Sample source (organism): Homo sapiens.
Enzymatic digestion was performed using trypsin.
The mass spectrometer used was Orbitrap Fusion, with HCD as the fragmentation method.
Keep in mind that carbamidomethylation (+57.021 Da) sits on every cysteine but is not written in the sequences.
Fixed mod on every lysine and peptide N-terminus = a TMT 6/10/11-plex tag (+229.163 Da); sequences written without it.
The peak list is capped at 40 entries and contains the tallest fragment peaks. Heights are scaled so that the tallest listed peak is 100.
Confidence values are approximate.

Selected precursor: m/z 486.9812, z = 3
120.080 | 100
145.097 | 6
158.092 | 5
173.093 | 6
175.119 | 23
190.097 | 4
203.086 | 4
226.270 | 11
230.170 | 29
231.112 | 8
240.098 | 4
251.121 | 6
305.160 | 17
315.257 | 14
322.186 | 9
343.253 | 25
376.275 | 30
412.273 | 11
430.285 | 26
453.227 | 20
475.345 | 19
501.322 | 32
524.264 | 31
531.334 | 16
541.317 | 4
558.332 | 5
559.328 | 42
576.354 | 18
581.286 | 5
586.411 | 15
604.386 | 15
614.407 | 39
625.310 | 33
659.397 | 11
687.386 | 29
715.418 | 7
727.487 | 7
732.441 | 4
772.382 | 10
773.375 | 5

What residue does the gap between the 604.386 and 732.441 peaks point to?
The interval measures 128.055 and matches glutamine (Q), residue mass 128.059.

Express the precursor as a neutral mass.
M = (m/z − 1.00728) × 3 = 1457.922 Da.

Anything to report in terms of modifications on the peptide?
None.

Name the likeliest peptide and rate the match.
#1 LTGILQEVK: very high, 99%

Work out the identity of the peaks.
cleaved tag at 230.170, a1 at 315.257, b1 at 343.253, y1 at 376.275, y2 at 475.345, b3 at 501.322, a4 at 586.411, y3 at 604.386, b4 at 614.407, y4-NH3 at 715.418, b5 at 727.487, y4 at 732.441

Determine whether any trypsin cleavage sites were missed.
None.